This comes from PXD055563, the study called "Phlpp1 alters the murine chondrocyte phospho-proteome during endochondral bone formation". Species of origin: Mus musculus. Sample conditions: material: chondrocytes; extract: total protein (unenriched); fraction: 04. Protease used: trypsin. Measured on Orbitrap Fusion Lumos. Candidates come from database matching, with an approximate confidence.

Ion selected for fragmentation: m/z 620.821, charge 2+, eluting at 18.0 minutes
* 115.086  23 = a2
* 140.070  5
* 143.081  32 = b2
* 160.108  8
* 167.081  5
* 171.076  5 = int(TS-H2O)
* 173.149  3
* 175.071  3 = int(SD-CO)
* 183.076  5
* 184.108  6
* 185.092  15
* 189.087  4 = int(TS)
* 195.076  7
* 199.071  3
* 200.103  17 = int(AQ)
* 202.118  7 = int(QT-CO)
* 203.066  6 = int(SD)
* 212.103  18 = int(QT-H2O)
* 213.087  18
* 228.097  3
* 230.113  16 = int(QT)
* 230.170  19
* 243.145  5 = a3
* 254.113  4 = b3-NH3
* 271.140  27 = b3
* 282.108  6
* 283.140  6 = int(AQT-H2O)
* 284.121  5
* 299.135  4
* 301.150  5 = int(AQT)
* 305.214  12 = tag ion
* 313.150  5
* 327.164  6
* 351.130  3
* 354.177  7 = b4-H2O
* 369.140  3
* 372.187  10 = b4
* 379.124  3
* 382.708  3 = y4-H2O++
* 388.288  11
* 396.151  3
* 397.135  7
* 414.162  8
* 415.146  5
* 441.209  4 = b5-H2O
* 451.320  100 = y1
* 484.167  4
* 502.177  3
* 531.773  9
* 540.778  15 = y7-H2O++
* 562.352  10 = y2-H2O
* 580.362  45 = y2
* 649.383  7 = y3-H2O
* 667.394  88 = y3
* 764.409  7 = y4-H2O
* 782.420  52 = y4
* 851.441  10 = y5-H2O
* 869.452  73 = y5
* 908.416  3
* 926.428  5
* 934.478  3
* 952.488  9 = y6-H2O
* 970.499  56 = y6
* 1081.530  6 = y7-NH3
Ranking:
* AAQTSDSEK[+304.2071] | 99%
Elemental formula: C44[13C]7H86N12[15N]2O21 | Monoisotopic mass: 1239.6268 Da | Matched intensity: 78% | Bonds covered: 7 of 8 | Source protein: Transaldolase (Taldo1, Q93092) | Position in protein: 278-286 | Organism: Mus musculus | Order not fixed by the main ion series: none